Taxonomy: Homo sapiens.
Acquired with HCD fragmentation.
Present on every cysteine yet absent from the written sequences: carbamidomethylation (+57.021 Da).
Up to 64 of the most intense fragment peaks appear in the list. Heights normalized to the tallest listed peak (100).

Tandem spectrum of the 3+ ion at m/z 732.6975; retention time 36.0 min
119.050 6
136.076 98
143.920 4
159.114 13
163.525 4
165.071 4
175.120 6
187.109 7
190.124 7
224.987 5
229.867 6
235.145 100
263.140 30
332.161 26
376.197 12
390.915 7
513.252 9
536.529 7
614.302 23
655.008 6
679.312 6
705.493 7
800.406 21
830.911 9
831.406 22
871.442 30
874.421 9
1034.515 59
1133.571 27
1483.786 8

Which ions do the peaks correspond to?
y(1) +R 175.120; y(3) +SN 376.197; y(4) +H 513.252; y(5) +T 614.302; y(7) +SV 800.406; y(8) +A 871.442; y(9) +Y 1034.515; y(10) +V 1133.571; y(15)^2 830.911; y(16)^2 +S 874.421; b(2) +YV 263.140; b(3)-H2O 332.161; a(2) 235.145; internal VS-CO 159.114; internal VS 187.109; imm(Y) 136.076

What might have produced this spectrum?
YVSVSPTNNTVYASVTHSNR, 0.99